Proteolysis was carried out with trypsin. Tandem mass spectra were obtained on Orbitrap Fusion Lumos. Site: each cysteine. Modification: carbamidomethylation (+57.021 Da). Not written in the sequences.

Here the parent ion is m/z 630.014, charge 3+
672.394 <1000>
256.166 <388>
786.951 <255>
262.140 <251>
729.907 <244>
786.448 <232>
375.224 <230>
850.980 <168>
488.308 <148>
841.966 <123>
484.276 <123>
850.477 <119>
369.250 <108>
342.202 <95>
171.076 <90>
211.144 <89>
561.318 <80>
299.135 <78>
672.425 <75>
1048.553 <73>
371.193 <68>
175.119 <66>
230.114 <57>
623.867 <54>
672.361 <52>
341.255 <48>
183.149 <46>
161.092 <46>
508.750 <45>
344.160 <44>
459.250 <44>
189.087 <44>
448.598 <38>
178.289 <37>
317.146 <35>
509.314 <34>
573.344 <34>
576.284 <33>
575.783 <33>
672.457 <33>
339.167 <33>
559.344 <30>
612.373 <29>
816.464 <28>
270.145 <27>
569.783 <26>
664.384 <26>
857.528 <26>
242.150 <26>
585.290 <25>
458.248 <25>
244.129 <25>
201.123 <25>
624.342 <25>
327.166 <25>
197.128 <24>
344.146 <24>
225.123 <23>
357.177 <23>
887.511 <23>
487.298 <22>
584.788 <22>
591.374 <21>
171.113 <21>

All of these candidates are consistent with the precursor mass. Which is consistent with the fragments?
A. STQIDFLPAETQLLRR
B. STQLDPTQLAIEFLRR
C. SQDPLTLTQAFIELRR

Best fit: B
Counting the matched b and y ions gives 7 for A, 11 for B and 3 for C.

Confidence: 99%
Explained peaks: 161.092 = a2 | 171.076 = b2-H2O | 175.119 = y1 | 189.087 = b2 | 230.114 = TQ internal | 242.150 = QL internal | 299.135 = b3-H2O | 317.146 = b3 | 327.166 = PTQ internal | 357.177 = QLD internal | 509.314 = y8^2+ | 573.344 = y9^2+ | 591.374 = y4 | 623.867 = y10^2+ | 624.342 = precursor-NH3^3+ | 672.394 = y11^2+ | 729.907 = y12^2+ | 786.448 = y13^2+ | 786.951 = y13^2+ iso1 | 841.966 = y14-NH3^2+ | 850.477 = y14^2+ | 850.980 = y14^2+ iso1 | 887.511 = y7-NH3